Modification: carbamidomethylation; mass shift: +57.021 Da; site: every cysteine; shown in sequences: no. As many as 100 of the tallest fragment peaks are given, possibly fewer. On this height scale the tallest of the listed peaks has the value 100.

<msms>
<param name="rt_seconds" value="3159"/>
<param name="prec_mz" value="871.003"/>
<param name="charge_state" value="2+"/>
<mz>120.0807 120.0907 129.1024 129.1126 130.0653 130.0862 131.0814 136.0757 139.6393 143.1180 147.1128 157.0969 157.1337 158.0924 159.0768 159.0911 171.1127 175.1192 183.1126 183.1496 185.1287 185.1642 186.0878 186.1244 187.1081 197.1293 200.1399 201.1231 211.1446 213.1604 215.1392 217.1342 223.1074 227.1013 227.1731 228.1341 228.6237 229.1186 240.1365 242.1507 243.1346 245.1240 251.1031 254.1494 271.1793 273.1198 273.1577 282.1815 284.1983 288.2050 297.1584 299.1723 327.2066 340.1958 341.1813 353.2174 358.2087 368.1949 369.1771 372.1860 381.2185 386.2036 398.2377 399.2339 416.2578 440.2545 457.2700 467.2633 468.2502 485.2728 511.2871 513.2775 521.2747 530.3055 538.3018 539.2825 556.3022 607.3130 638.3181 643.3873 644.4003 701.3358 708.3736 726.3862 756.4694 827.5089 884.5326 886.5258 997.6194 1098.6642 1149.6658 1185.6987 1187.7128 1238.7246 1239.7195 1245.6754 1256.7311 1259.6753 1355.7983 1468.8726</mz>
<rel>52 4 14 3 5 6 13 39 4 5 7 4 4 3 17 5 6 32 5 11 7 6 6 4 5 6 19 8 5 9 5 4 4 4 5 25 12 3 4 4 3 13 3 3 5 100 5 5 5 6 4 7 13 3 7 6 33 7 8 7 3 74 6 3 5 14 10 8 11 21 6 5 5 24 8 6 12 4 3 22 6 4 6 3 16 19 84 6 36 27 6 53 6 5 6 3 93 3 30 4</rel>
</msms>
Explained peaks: y1 175.1192 | y2 288.2050 | y3 416.2578 | y4 530.3055 | y5 643.3873 | y6 756.4694 | y7 827.5089 | y8 884.5326 | y9 997.6194 | y10 1098.6642 | y11 1185.6987 | y12 1256.7311 | y13 1355.7983 | y14 1468.8726 | b2 159.0768 | b3 273.1198 | b4 386.2036 | b5 485.2728 | b6 556.3022 | y1-NH3 158.0924 | y2-NH3 271.1793 | y3-NH3 399.2339 | y4-NH3 513.2775 | y12-H2O 1238.7246 | y12-NH3 1239.7195 | b4-H2O 368.1949 | b4-NH3 369.1771 | b5-H2O 467.2633 | b5-NH3 468.2502 | b6-H2O 538.3018 | b6-NH3 539.2825 | b8-H2O 726.3862 | a2 131.0814 | a3 245.1240 | a4 358.2087 | int(VA-CO) 143.1180 | int(AI-CO) 157.1337 | int(VA) 171.1127 | int(AI) 185.1287 | int(LV-CO) 185.1642 | int(AN) 186.0878 | int(TL-H2O) 197.1293 | int(NL-CO) 200.1399 | int(LV) 213.1604 | int(TL) 215.1392 | int(NL) 228.1341 | int(QL) 242.1507 | int(LVA) 284.1983 | int(ANL) 299.1723 | int(ANLV) 398.2377 | immonium R 129.1126
Peptide call: SANLVASTLGAILNQLR
Confidence: confident
Chemical formula: C75H133N23O24
Theoretical neutral mass: 1739.9894 Da
Share of listed intensity explained: 72%
Backbone bonds with an ion: 15 of 16
Neutral mass: 1739.991 Da

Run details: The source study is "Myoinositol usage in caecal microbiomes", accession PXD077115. Sample organism: Gallus gallus. The sample: material: enrichment culture cell pellet from caecal digesta; treatment: 13C-labelled myo-inositol, 1 mM; dose: 1 mM; time: 8 hour incubation; medium: anaerobic minimal medium, 39 °C. The proteins underwent trypsin digestion. Fragment spectra were generated by HCD and measured on Q Exactive HF.